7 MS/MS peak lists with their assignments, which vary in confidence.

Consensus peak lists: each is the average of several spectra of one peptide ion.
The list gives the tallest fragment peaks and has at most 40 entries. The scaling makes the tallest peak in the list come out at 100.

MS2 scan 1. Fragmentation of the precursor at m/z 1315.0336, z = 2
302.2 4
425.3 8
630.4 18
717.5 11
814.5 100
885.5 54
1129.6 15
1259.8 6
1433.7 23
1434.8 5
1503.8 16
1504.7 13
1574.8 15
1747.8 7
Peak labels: 630.4 (y8), 717.5 (y9), 814.5 (y10), 885.5 (y11), 1129.6 (y13), 1503.8 (y17), 1574.8 (y18), 1504.7 (y17 isotope)
First choice: MYQGAGAGM[Oxidation]GDAAGMDEDAPSGGSGAGPK
Probability correct: 0.45
Other candidates: M[Oxidation]YQGAGAGMGDAAGMDEDAPSGGSGAGPK (prob. 0.35); MYQGAGAGMGDAAGM[Oxidation]DEDAPSGGSGAGPK (prob. 0.05)
The doubt is over which residue is modified.

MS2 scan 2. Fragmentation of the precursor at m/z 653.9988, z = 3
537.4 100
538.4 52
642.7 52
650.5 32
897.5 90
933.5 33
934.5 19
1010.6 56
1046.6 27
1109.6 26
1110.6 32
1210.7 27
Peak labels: 537.4 (y4), 650.5 (y5), 897.5 (y7), 1010.6 (y8), 1109.6 (y9), 1210.7 (y10), 1046.6 (b10-NH3)
First choice: QLAQDGHTVIC[Carbamidomethyl]SIHQPR
Probability correct: 0.90
Modifications: carbamidomethylation on C11; Molecular formula: C82H134N28O26S; Theoretical neutral mass: 1958.9745 Da; Matched intensity: 66%; Cleavages seen: 6 of 16

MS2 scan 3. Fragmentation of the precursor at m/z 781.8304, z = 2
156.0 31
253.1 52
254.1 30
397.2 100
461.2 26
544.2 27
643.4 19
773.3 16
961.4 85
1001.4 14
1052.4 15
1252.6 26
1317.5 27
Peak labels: 461.2 (y5), 1001.4 (y9), 544.2 (b5-H2O)
First choice: M[Oxidation]VAEDMYVM[Oxidation]AADGK
Probability correct: 0.30
Other candidates: M[Oxidation]VAEDM[Oxidation]YVMAADGK (prob. 0.25); anything else (prob. 0.45)
The doubt is over which residue is modified.

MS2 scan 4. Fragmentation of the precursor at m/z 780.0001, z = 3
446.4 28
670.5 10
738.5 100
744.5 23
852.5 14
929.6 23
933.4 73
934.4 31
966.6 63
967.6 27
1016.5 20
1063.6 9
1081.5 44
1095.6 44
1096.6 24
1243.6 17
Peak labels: 446.4 (y4), 738.5 (y6), 966.6 (y8), 1095.6 (y9), 933.4 (b7), 1243.6 (b9), 744.5 (b11 2+), 1063.6 (b8-NH3), 934.4 (b7 isotope)
First choice: M[Oxidation]QEHFEDFYEDIYEELGK
Probability correct: 0.90
Modifications: oxidation on M1; Molecular formula: C105H144N22O37S; Theoretical neutral mass: 2336.9783 Da; Matched intensity: 70%; Cleavages seen: 6 of 17

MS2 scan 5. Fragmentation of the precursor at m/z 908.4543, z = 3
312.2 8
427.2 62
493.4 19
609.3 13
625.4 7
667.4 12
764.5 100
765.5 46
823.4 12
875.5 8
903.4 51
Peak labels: 667.4 (y6), 764.5 (y7), 875.5 (y8-NH3), 312.2 (b3-NH3), 427.2 (b4-NH3), 765.5 (y7 isotope)
First choice: QISDLSANGTAIESNDNTQPPVQVPK
Probability correct: 0.60
Other candidates: anything else (prob. 0.40)

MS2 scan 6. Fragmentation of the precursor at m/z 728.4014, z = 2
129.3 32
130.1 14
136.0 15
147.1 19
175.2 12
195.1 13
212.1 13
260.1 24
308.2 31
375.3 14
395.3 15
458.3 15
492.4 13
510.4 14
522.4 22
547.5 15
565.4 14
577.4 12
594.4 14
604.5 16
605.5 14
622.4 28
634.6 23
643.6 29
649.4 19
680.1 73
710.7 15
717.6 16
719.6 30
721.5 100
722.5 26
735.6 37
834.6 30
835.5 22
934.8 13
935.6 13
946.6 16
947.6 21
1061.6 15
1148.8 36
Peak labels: 147.1 (y1), 510.4 (y4), 721.5 (y6), 834.6 (y7), 947.6 (y8), 1061.6 (y9), 1148.8 (y10), 643.6 (y11 2+), 308.2 (b3), 395.3 (b4), 622.4 (b6), 735.6 (b7), 946.6 (b9), 130.1 (y1-NH3), 522.4 (y9-H2O 2+), 634.6 (y11-H2O 2+), 604.5 (b6-H2O), 717.6 (b7-H2O), 594.4 (a6), 492.4 (y4-H2O or b5-NH3), 719.6 (precursor-H2O 2+), 722.5 (y6 isotope)
First choice: LGHSNLIPNYTVK
Probability correct: 0.99
Modifications: none; Molecular formula: C66H106N18O19; Theoretical neutral mass: 1454.7882 Da; Matched intensity: 62%; Cleavages seen: 8 of 12

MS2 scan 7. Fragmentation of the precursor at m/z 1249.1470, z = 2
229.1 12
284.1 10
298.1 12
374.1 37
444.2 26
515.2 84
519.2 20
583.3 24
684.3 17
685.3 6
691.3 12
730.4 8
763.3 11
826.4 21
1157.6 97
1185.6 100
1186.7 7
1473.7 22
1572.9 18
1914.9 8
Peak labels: 444.2 (y4), 1157.6 (y10), 1473.7 (y13), 1572.9 (y14), 1914.9 (y18), 583.3 (b5), 684.3 (b6), 826.4 (b8), 685.3 (b6 isotope)
First choice: M[Oxidation]NAHLTAAVVSNDPLFLQDVLGR
Probability correct: 0.90
Modifications: oxidation on M1; Molecular formula: C109H177N31O34S; Theoretical neutral mass: 2496.2795 Da; Matched intensity: 43%; Cleavages seen: 7 of 22

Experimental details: Organism(s): Zea mays. Peptides were fragmented with HCD. Expect fragment mass errors of up to 0.5 m/z.